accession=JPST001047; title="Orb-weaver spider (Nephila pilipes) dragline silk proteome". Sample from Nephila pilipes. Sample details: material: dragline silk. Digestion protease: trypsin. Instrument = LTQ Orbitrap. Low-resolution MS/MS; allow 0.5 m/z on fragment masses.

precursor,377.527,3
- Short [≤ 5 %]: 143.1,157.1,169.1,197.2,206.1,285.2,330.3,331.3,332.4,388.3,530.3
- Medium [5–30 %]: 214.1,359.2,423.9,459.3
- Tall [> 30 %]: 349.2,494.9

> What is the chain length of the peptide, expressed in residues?
The peptide has 13 residues.

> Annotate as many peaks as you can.
m/z 423.9: y9++
m/z 459.3: y10++
m/z 494.9: y11++

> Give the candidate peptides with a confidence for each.
AAAAAADGSGGRR
Probability correct: 99%
Competing matches: n/a